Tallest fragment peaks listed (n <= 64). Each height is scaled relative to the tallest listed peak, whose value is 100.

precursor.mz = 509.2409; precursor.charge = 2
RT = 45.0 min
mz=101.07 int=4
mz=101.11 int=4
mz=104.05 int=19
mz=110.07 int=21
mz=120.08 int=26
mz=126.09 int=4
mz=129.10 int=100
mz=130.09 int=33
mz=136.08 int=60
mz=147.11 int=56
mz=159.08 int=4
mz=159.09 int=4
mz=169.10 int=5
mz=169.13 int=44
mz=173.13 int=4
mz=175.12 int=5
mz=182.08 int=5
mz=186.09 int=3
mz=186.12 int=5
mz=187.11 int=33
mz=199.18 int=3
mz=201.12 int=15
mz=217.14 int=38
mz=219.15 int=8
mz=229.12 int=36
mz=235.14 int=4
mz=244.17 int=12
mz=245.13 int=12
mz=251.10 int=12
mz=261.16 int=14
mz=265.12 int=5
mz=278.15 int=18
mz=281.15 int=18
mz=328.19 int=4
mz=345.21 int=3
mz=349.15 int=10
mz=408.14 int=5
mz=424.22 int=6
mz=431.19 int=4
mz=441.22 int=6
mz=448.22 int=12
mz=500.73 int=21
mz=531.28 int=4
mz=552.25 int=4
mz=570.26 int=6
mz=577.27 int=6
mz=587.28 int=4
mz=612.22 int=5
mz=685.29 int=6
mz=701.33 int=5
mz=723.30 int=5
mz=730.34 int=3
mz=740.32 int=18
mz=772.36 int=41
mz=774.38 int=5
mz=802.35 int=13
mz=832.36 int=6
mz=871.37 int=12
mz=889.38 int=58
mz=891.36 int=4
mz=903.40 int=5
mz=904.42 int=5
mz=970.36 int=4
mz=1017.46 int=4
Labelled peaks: a1 at 101.11, imm M at 104.05, imm F at 120.08, y1-18 at 129.10, y1-17 at 130.09, imm Y at 136.08, y1 at 147.11, b2-17 at 169.10, b2 at 186.12, y2 at 278.15, DEY internal at 408.14, b4-17 at 431.19, y3 at 441.22, b4 at 448.22, p-17^2+ at 500.73, y4-18 at 552.25, y4 at 570.26, b5 at 577.27, y5 at 685.29, b6-17 at 723.30, b6 at 740.32, y6 at 832.36, b7 at 871.37, y7 at 889.38
Suggested sequence: KGFDEYMK
Reliability: confident
Not ruled out: nothing close
Modifications: none
Elemental formula: C46H68N10O14S
Precursor error: +3.5 ppm
Share of listed intensity explained: 53%
Protein: Fatty acid-binding protein 5 (FABP5, Q01469)
Location: 17-24
Protein's organism: Homo sapiens
Residues whose order the peaks leave open: none

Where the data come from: The specimen is from Homo sapiens. Sample conditions: strain: HMEC; material: cell line. Fragmentation was carried out by HCD.